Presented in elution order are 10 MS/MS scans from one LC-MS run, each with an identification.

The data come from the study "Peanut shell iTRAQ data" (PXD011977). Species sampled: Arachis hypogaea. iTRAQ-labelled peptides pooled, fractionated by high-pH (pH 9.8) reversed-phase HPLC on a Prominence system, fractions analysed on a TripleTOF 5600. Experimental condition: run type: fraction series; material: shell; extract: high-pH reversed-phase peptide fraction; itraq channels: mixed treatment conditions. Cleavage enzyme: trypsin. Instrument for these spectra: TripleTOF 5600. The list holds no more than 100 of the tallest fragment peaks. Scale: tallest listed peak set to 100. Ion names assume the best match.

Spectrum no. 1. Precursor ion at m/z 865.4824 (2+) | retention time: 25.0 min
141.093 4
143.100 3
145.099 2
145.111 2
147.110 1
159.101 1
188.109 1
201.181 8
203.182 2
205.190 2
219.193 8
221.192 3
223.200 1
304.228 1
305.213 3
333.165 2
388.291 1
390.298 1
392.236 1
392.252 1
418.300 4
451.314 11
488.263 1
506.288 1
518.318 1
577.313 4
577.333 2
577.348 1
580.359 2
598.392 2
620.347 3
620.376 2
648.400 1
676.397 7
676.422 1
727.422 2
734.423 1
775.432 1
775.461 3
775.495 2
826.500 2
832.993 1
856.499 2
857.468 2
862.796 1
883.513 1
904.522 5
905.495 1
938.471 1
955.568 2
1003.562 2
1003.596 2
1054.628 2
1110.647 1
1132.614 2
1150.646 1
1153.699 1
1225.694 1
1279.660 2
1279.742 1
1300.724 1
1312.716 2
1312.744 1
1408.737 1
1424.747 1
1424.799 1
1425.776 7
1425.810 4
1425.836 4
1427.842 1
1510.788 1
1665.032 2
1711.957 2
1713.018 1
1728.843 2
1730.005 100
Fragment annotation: 451.314 = y1 | 580.359 = y2 | 727.422 = y3 | 826.500 = y4 | 1054.628 = y6 | 1153.699 = y7 | 577.348 = y7++ | 392.252 = b1 | 506.288 = b2 | 577.333 = b3 | 676.397 = b4 | 775.461 = b5 | 904.522 = b6 | 1003.562 = b7 | 1150.646 = b8 | 1279.660 = b9 | 1132.614 = b8-H2O | 648.400 = a4 | 856.499 = precursor-H2O++ | 1730.005 = precursor | 305.213 = tag ion
Hits:
1) [+304.2054]-SNAVVEVFEK[+304.2054] (prob. 0.99)
PTMs: an iTRAQ 8-plex tag on the N-terminus and an iTRAQ 8-plex tag on K10
Theoretical neutral mass: 1728.9872 Da
Intensity explained: 58%

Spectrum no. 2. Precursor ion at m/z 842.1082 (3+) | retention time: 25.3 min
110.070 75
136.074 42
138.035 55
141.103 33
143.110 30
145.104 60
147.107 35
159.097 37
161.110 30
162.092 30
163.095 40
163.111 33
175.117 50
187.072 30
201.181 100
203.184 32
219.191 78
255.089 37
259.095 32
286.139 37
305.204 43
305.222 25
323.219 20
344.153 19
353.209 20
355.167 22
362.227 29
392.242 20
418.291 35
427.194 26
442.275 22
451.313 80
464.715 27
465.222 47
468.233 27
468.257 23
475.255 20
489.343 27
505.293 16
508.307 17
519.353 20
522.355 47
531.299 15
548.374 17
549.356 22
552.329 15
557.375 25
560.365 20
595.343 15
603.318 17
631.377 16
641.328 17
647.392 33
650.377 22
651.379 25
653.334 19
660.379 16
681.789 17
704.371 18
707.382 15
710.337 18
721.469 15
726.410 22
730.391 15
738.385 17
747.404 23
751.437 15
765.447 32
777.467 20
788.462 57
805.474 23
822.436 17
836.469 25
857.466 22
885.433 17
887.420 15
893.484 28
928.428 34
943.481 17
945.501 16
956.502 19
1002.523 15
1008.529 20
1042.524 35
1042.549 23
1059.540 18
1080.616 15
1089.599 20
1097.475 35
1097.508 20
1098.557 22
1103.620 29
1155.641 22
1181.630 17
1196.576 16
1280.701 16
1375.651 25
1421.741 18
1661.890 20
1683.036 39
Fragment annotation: 451.313 = y1 | 522.355 = y2 | 788.462 = y4 | 1103.620 = y7 | 418.291 = b1 | 489.343 = b2 | 560.365 = b3 | 647.392 = b4 | 805.474 = b6 | 1421.741 = b12 | 730.391 = y11-H2O++ | 110.070 = Imm-H
Hits:
1) [+304.2054]-LAASASIETSADPFAHEAK[+304.2054] (prob. 0.99)
PTMs: an iTRAQ 8-plex tag on the N-terminus and an iTRAQ 8-plex tag on K19
Theoretical neutral mass: 2523.3430 Da
Intensity explained: 17%

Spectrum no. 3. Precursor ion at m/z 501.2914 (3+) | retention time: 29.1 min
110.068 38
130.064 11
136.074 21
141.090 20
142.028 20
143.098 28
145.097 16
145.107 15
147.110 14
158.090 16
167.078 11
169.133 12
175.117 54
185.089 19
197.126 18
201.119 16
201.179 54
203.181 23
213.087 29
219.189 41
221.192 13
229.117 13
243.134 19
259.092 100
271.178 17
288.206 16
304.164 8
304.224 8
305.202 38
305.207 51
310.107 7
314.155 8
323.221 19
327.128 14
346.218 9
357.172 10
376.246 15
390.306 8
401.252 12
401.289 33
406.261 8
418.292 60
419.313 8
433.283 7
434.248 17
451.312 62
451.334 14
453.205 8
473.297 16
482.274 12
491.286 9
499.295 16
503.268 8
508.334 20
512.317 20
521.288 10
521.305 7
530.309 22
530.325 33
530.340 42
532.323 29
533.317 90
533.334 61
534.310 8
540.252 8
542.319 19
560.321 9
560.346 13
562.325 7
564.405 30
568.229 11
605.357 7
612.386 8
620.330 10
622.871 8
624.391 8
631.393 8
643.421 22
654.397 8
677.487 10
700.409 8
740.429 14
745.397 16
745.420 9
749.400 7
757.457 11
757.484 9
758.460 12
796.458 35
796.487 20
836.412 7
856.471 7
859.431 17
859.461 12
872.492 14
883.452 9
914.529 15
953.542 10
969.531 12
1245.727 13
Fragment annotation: 175.117 = y1 | 288.206 = y2 | 401.289 = y3 | 530.325 = y4 | 643.421 = y5 | 757.457 = y6 | 872.492 = y7 | 969.531 = y8 | 418.292 = b1 | 533.317 = b2 | 745.397 = b4 | 859.461 = b5 | 158.090 = y1-NH3 | 271.178 = y2-NH3 | 512.317 = y4-H2O | 740.429 = y6-NH3 | 390.306 = a1 | 327.128 = int PDN
Hits:
1) [+304.2054]-IDPDNIEILR (prob. 0.99)
PTMs: an iTRAQ 8-plex tag on the N-terminus
Theoretical neutral mass: 1500.8455 Da
Intensity explained: 24%

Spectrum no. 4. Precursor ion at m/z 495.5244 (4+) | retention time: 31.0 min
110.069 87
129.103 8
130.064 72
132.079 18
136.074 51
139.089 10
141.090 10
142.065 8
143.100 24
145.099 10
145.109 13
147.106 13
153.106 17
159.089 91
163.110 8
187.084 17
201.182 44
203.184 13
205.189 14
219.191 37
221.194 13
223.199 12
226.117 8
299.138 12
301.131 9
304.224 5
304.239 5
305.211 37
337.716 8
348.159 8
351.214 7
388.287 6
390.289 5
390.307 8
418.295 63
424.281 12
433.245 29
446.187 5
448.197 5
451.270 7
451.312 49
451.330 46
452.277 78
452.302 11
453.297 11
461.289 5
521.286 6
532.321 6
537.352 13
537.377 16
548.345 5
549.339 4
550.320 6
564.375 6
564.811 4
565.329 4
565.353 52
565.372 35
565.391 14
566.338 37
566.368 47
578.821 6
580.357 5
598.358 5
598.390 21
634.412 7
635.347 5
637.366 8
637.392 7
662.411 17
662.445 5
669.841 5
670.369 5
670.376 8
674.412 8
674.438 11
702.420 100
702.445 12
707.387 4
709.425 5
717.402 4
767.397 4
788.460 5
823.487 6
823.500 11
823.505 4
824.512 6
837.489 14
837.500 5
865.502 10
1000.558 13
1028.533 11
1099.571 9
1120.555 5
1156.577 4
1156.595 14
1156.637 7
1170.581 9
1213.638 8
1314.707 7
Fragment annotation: 451.312 = y1 | 566.338 = y2 | 637.392 = y3 | 418.295 = b1 | 565.372 = b2 | 702.420 = b3 | 865.502 = b4 | 433.245 = b4++ | 1028.533 = b5 | 1099.571 = b6 | 1156.595 = b7 | 548.345 = y2-H2O | 390.307 = a1 | 537.377 = a2 | 674.438 = a3 | 837.489 = a4 | 448.197 = int FHY | 110.069 = Imm-H | 136.074 = Imm-Y | 159.089 = Imm-W | 305.211 = tag ion
Hits:
1) [+304.2054]-LFHYYAGWADK[+304.2054] (prob. 0.99)
PTMs: an iTRAQ 8-plex tag on the N-terminus and an iTRAQ 8-plex tag on K11
Theoretical neutral mass: 1978.0562 Da
Intensity explained: 41%

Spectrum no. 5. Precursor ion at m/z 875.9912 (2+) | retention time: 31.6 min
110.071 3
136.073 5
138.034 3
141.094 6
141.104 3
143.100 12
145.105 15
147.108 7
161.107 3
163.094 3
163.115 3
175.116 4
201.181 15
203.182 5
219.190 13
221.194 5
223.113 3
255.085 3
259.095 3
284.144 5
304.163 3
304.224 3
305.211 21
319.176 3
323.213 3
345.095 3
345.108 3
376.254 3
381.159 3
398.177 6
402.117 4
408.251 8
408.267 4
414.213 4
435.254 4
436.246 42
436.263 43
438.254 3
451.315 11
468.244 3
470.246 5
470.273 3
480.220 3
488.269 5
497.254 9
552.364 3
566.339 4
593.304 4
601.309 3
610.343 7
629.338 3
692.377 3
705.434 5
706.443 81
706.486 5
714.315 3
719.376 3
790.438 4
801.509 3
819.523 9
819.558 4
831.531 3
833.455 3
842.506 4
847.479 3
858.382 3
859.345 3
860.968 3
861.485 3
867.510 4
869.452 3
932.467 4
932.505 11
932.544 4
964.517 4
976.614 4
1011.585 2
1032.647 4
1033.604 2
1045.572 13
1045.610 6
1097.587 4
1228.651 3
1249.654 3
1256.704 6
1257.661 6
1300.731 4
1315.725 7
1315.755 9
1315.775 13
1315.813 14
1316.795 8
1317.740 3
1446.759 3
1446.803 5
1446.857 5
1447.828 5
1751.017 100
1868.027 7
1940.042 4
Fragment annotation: 451.315 = y1 | 552.364 = y2 | 706.443 = y4 | 819.523 = y5 | 1032.647 = y7 | 1315.775 = y9 | 436.246 = b1 | 719.376 = b3 | 932.505 = b5 | 1045.572 = b6 | 801.509 = y5-H2O | 408.251 = a1 | 867.510 = precursor-NH3++ | 1751.017 = precursor | 305.211 = tag ion
Hits:
1) [+304.2054]-MPWNVIPGTK[+304.2054] (prob. 0.95)
PTMs: an iTRAQ 8-plex tag on the N-terminus and an iTRAQ 8-plex tag on K10
Theoretical neutral mass: 1750.0061 Da
Intensity explained: 43%

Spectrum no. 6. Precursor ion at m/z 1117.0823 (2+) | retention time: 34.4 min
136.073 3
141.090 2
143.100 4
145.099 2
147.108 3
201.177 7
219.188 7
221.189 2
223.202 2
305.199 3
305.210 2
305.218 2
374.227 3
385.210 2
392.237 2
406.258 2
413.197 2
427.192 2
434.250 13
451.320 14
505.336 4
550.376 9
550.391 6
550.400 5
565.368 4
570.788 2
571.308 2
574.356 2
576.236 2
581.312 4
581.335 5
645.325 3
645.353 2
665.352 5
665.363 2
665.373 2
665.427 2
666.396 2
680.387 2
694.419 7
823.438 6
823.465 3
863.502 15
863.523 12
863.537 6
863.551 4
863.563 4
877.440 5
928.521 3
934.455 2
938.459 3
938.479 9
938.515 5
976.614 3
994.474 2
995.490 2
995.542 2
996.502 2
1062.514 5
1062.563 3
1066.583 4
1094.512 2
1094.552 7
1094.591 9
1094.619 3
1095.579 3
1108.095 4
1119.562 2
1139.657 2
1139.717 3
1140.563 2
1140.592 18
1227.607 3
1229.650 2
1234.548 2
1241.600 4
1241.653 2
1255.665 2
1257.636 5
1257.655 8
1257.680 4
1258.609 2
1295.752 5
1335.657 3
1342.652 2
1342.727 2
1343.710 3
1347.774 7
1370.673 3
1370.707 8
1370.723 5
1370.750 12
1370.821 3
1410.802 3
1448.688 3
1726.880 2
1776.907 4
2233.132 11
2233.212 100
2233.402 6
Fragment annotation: 451.320 = y1 | 550.391 = y2 | 665.427 = y3 | 863.523 = y5 | 976.614 = y6 | 1139.657 = y7 | 1295.752 = y9 | 1410.802 = y10 | 434.250 = b1 | 581.335 = b2 | 694.419 = b3 | 823.438 = b4 | 938.479 = b5 | 995.490 = b6 | 1094.552 = b7 | 1257.636 = b8 | 1370.707 = b9 | 406.258 = a1 | 1066.583 = a7 | 1342.727 = a9 | 1108.095 = precursor-H2O++ | 136.073 = Imm-Y | 996.502 = b6 isotope
Hits:
1) [+304.2054]-EFLEDGVYIPTDVK[+304.2054] (prob. 0.99)
PTMs: an iTRAQ 8-plex tag on the N-terminus and an iTRAQ 8-plex tag on K14
Theoretical neutral mass: 2232.2139 Da
Intensity explained: 24%

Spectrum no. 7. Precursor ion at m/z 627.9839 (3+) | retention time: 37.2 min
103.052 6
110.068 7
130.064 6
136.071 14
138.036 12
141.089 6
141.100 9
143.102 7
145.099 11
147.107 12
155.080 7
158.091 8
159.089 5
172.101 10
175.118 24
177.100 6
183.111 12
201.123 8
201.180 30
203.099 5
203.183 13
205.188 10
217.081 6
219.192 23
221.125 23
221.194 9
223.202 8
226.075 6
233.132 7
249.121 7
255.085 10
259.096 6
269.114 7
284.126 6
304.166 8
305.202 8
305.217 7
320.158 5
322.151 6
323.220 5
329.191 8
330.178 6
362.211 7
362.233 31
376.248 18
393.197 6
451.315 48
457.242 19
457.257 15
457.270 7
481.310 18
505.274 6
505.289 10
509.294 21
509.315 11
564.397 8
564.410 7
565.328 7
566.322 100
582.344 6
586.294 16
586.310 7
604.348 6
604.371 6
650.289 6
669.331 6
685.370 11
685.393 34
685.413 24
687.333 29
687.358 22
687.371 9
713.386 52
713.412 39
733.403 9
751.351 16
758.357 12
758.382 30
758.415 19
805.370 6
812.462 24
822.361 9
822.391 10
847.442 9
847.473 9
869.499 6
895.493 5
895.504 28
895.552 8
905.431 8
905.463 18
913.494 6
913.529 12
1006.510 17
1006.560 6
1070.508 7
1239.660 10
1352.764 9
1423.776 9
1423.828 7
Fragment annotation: 175.118 = y1 | 322.151 = y2 | 393.197 = y3 | 650.289 = y5 | 751.351 = y6 | 822.391 = y7 | 1070.508 = y9 | 687.333 = y12++ | 362.233 = b1 | 509.294 = b2 | 566.322 = b3 | 713.386 = b4 | 812.462 = b5 | 913.494 = b6 | 158.091 = y1-NH3 | 329.191 = y3-CH4SO | 586.294 = y5-CH4SO | 758.382 = y7-CH4SO | 895.493 = b6-H2O | 481.310 = a2 | 685.393 = a4 | 304.166 = int GFV | 320.158 = int TFA
Hits:
1) [+304.2054]-GFGFVTFATEQAM[+15.9949]R (prob. 0.99)
PTMs: an iTRAQ 8-plex tag on the N-terminus and oxidation on M13
Theoretical neutral mass: 1880.9398 Da
Intensity explained: 36%

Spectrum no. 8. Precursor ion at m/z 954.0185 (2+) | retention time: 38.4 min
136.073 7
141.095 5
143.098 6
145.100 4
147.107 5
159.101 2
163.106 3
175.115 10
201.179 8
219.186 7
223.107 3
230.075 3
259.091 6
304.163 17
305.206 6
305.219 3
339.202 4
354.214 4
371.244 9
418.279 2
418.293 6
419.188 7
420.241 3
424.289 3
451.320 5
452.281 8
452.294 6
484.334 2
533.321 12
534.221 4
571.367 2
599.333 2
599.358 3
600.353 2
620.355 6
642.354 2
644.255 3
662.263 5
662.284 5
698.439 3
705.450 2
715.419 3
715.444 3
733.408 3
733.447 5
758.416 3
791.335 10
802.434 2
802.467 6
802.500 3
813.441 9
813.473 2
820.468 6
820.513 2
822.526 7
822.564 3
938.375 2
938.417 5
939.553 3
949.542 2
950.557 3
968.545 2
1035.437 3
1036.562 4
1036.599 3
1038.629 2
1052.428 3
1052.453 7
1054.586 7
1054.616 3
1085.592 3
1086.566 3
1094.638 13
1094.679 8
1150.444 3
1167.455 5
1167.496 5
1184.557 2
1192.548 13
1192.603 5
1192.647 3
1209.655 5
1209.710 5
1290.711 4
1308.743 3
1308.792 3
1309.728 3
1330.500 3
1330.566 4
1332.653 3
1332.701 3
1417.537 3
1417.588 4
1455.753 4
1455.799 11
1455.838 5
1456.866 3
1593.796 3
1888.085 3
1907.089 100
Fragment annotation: 371.244 = y3 | 484.334 = y4 | 822.526 = y7 | 1094.638 = y10 | 1209.655 = y11 | 1308.743 = y12 | 1455.799 = y13 | 452.281 = b1 | 599.358 = b2 | 813.441 = b4 | 354.214 = y3-NH3 | 1192.647 = y11-NH3 | 1290.711 = y12-H2O | 424.289 = a1 | 571.367 = a2 | 1907.089 = precursor
Hits:
1) [+304.2054]-FFVDGSQPLQIPVR (prob. 0.90)
PTMs: an iTRAQ 8-plex tag on the N-terminus
Theoretical neutral mass: 1906.0619 Da
Intensity explained: 33%

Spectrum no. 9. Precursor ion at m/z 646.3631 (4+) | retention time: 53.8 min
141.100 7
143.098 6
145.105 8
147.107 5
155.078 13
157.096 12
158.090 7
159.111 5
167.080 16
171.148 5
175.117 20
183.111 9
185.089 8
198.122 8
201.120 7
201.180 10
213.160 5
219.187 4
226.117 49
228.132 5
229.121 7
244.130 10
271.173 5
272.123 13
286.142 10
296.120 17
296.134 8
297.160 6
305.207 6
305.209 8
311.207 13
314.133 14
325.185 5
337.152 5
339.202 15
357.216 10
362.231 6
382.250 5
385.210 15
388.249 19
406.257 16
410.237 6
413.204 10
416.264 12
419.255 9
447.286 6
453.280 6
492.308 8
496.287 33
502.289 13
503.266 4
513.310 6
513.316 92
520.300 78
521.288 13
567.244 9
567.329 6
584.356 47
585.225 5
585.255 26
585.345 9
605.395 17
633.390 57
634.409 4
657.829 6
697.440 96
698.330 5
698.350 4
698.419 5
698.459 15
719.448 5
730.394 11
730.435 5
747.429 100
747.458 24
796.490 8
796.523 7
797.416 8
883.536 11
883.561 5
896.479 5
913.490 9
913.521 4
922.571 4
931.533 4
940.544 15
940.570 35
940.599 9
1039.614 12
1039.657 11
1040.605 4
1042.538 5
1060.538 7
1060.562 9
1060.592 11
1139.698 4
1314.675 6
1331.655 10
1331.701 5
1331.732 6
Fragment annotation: 175.117 = y1 | 416.264 = y4 | 513.316 = y5 | 584.356 = y6 | 697.440 = y7 | 796.490 = y8 | 883.536 = y9 | 940.570 = y10 | 1039.614 = y11 | 406.257 = b1 | 520.300 = b2 | 633.390 = b3 | 747.429 = b4 | 931.533 = b6 | 1060.562 = b7 | 1331.655 = b10 | 158.090 = y1-NH3 | 271.173 = y2-NH3 | 496.287 = y5-NH3 | 567.329 = y6-NH3 | 502.289 = b2-H2O | 730.394 = b4-NH3 | 913.490 = b6-H2O | 1042.538 = b7-H2O | 492.308 = a2 | 605.395 = a3 | 157.096 = int VG | 213.160 = int IV | 226.117 = int APG | 229.121 = int EV | 244.130 = int VGS | 272.123 = int VGD | 286.142 = int EVG | 314.133 = int PSE | 325.185 = int LNP | 339.202 = int LAPG | 357.216 = int GSVL | 385.210 = int VGDI | 413.204 = int PSEV | 585.255 = int PSEVGD
Hits:
1) [+304.2054]-TNLNPSEVGDIVVGSVLAPGALR (prob. 0.99)
PTMs: an iTRAQ 8-plex tag on the N-terminus
Theoretical neutral mass: 2581.4382 Da
Intensity explained: 67%

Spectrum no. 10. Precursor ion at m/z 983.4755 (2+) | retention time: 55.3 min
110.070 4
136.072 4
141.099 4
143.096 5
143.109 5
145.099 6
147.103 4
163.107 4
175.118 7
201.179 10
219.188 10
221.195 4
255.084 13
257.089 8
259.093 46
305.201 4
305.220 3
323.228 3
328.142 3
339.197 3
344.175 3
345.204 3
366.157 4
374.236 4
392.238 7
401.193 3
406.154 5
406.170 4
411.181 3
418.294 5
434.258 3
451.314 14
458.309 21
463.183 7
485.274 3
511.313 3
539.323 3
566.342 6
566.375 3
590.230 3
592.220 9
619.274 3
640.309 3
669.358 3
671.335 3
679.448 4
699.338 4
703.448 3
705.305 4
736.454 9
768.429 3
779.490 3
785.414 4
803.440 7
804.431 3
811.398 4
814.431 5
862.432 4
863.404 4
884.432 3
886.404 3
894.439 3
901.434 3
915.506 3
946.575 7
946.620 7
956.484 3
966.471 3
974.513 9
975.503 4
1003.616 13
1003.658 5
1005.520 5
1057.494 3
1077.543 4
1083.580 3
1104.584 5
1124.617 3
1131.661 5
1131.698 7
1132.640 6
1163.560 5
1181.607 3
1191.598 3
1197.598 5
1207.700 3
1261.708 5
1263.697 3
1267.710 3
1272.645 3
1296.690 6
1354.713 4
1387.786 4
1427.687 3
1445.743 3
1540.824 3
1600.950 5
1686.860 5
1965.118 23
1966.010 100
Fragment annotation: 175.118 = y1 | 458.309 = y4 | 803.440 = y7 | 1005.520 = y9 | 1104.584 = y10 | 1427.687 = y12 | 392.238 = b1 | 539.323 = b2 | 699.338 = b3 | 901.434 = y8-NH3 | 511.313 = a2
Hits:
1) [+304.2054]-SFC[+57.0215]YVSDMVDGLIR (prob. 0.90)
PTMs: an iTRAQ 8-plex tag on the N-terminus and carbamidomethylation on C3
Theoretical neutral mass: 1964.9643 Da
Intensity explained: 11%